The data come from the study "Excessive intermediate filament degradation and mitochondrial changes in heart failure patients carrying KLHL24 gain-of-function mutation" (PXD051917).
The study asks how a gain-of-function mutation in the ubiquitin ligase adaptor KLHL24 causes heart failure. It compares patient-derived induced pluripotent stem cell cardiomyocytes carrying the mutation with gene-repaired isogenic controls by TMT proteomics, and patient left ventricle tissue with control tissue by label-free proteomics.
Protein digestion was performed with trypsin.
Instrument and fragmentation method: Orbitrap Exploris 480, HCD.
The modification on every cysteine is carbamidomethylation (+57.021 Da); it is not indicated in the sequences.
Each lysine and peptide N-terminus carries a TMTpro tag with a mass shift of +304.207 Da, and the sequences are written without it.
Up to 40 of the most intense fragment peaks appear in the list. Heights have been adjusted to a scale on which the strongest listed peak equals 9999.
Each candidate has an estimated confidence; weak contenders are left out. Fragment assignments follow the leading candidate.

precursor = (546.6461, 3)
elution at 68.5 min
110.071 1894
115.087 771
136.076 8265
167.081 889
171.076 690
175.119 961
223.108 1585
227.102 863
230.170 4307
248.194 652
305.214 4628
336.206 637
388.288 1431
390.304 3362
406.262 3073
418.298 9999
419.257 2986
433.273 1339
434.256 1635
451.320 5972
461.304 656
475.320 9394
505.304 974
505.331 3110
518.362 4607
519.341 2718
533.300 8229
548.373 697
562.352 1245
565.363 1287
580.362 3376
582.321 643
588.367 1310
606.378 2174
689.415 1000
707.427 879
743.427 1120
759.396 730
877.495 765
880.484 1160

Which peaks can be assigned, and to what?
m/z 136.08: immonium Y
m/z 305.21: whole tag
m/z 406.26: b(1)
m/z 451.32: y(1)
m/z 505.33: b(2)
m/z 562.35: y(2)-H2O
m/z 580.36: y(2)
m/z 588.37: b(3)-H2O
m/z 606.38: b(3)
m/z 689.42: b(4)-H2O
m/z 707.43: b(4)
m/z 743.43: y(3)
m/z 877.50: b(6)-H2O

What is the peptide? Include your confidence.
TVTTTSYEK
Estimated confidence: 0.99

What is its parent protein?
Nuclear factor of activated T-cells, cytoplasmic 2 (NFATC2, Q13469), residues 483 to 491.

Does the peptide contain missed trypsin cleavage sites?
No, none.

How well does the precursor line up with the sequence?
The m/z should be 546.6462 in theory, so the error is -0.3 ppm.